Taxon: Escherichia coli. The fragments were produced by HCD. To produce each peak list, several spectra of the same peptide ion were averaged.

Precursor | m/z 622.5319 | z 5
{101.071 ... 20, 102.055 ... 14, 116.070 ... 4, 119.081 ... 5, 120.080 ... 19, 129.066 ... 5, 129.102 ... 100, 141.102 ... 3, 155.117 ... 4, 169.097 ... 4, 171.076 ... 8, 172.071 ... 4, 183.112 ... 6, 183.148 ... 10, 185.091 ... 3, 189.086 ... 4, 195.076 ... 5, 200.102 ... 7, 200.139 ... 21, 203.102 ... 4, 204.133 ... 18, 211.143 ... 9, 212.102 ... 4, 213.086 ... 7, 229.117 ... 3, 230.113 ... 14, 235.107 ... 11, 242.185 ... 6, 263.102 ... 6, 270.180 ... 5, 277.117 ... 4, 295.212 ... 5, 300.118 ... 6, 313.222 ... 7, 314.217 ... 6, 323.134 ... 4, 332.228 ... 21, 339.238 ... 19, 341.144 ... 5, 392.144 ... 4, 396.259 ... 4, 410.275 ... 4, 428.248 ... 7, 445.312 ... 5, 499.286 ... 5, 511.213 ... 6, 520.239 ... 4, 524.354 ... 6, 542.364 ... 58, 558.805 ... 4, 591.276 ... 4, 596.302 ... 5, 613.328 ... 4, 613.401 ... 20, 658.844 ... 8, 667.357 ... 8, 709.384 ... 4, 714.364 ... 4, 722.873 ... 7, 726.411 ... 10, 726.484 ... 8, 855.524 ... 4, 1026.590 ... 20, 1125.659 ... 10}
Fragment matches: {"204.133": "y2", "332.228": "y3", "445.312": "y4", "542.364": "y5", "613.401": "y6", "726.484": "y7", "855.524": "y8", "1026.590": "y10", "1125.659": "y11", "229.117": "b2", "129.102": "y1-H2O", "314.217": "y3-H2O", "339.238": "int(PLK)", "392.144": "int(DFE)", "396.259": "int(PLKG)", "410.275": "int(APLK)", "101.071": "Q immonium", "102.055": "E immonium", "120.080": "F immonium"}
Top candidate: LDANLK(+8)DFEAQLASTETQVGNELAPLKGK 0.90
Monoisotopic mass: 3107.6230 Da | Protein match: High-affinity zinc uptake system protein ZnuA (znuA, P39172) | Residues whose order the peaks leave open: L1-D2, A3-Q18, G20-N21, G28-K29